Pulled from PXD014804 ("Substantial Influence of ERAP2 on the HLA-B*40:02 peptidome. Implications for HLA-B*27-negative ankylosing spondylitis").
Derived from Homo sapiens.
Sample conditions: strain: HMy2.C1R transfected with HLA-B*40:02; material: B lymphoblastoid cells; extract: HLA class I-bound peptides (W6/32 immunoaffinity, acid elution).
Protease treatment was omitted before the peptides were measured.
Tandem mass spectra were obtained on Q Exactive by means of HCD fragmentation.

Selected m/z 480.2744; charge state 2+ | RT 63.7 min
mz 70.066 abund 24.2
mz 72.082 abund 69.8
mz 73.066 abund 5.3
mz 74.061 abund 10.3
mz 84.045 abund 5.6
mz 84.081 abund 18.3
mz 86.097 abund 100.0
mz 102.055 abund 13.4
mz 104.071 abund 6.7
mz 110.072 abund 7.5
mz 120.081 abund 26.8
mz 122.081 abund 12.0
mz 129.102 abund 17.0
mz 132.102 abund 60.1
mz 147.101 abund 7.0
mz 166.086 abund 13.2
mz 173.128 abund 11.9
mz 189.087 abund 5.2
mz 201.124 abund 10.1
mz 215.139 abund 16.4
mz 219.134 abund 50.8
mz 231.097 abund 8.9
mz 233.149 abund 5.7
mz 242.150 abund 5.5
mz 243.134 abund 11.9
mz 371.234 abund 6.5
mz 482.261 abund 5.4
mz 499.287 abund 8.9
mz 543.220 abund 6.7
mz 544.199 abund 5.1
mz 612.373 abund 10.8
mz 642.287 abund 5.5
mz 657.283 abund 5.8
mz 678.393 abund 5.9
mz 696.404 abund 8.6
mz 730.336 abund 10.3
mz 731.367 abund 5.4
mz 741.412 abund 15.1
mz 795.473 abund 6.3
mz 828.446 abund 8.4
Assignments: 132.102 (y1 +L), 219.134 (y2 +S), 499.287 (b4), 612.373 (b5 +L), 741.412 (b6 +E), 828.446 (b7 +S), 201.124 (y2-H2O), 482.261 (b4-NH3), 215.139 (int. EI-CO), 242.150 (int. IQ), 243.134 (int. EI), 84.045 (Imm-E-H2O), 84.081 (Imm-K-NH3), 86.097 (Imm-L/I), 102.055 (Imm-E)
Proposed sequence: KEIQLESL
Confidence: 80%
Could also be: KLQELESL, probability 15%
Another sequence also explains some of the peaks.